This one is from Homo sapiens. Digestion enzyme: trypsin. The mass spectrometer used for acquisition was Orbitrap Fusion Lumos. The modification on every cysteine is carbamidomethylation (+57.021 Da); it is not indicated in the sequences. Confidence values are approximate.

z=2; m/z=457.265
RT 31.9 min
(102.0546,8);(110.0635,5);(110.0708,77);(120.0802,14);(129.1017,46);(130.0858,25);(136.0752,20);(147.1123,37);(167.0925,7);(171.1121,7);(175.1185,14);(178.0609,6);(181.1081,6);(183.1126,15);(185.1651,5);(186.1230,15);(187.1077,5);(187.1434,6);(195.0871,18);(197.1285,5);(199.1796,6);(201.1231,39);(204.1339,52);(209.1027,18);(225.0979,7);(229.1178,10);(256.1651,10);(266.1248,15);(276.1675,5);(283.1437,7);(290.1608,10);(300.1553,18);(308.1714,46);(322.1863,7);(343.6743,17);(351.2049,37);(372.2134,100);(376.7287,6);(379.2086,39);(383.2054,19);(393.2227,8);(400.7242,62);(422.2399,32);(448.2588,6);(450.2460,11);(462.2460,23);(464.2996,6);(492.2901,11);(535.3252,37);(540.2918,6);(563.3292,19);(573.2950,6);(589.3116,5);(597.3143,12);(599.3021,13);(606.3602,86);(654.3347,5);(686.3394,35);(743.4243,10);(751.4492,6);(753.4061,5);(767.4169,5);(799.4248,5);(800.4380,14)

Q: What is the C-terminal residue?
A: The residue is lysine (K).

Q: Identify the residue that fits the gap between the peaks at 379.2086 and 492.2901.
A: A gap of 113.0815 fits leucine or isoleucine (L/I), residue mass 113.0841.

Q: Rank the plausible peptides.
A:
#1 LGHAIAFGK (confidence 0.99)

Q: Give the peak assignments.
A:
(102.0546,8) ?;(110.0635,5) ?;(110.0708,77) imm(H);(120.0802,14) imm(F);(129.1017,46) y1-H2O+;(130.0858,25) y1-NH3+;(136.0752,20) ?;(147.1123,37) y1+;(167.0925,7) int. GH-CO;(171.1121,7) b2+;(175.1185,14) ?;(178.0609,6) ?;(181.1081,6) int. HA-CO;(183.1126,15) ?;(185.1651,5) ?;(186.1230,15) y2-H2O+;(187.1077,5) y2-NH3+;(187.1434,6) ?;(195.0871,18) int. GH;(197.1285,5) ?;(199.1796,6) ?;(201.1231,39) ?;(204.1339,52) y2+;(209.1027,18) int. HA;(225.0979,7) ?;(229.1178,10) ?;(256.1651,10) int. AIA;(266.1248,15) int. GHA;(276.1675,5) ?;(283.1437,7) ?;(290.1608,10) b3-H2O+;(300.1553,18) ?;(308.1714,46) b3+;(322.1863,7) int. HAI;(343.6743,17) ?;(351.2049,37) y3+;(372.2134,100) y7++;(376.7287,6) ?;(379.2086,39) b4+;(383.2054,19) ?;(393.2227,8) int. HAIA;(400.7242,62) y8++;(422.2399,32) y4+;(448.2588,6) precursor-H2O++;(450.2460,11) ?;(462.2460,23) ?;(464.2996,6) a5+;(492.2901,11) b5+;(535.3252,37) y5+;(540.2918,6) ?;(563.3292,19) b6+;(573.2950,6) ?;(589.3116,5) ?;(597.3143,12) ?;(599.3021,13) ?;(606.3602,86) y6+;(654.3347,5) ?;(686.3394,35) ?;(743.4243,10) y7+;(751.4492,6) ?;(753.4061,5) ?;(767.4169,5) b8+;(799.4248,5) ?;(800.4380,14) y8+

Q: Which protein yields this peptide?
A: Lanosterol 14-alpha demethylase (CYP51A1, Q16850), residues 77 to 85.

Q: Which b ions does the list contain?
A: b2, b3, b4, b5, b6 and b8.

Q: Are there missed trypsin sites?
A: No missed cleavages.